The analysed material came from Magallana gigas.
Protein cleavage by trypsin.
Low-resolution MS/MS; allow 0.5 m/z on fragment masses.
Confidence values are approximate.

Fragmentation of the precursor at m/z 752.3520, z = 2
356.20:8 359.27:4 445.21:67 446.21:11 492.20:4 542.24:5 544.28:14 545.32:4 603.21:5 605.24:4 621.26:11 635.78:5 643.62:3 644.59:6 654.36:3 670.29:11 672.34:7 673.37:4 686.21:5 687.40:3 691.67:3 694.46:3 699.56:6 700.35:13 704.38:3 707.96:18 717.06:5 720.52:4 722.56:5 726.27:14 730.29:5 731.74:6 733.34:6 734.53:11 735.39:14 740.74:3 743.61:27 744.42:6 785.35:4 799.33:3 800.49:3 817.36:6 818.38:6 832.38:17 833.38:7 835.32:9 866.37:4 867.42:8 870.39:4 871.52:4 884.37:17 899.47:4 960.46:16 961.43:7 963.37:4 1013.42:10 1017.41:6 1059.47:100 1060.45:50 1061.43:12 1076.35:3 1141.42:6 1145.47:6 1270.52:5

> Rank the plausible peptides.
KEESMQVQVPEEA
Confidence in the match: near certain

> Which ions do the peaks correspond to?
445.21 y4 | 544.28 y5 | 672.34 y6 | 899.47 y8 | 605.24 b5 | 733.34 b6 | 832.38 b7 | 960.46 b8 | 1059.47 b9 | 707.96 b12(2+) | 654.36 y6-H2O | 1013.42 y9-NH3 | 359.27 a3 | 743.61 precursor-H2O(2+) | 545.32 y5 13C | 673.37 y6 13C | 833.38 b7 13C | 961.43 b8 13C | 1060.45 b9 13C

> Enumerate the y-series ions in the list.
y4, y5, y6 and y8.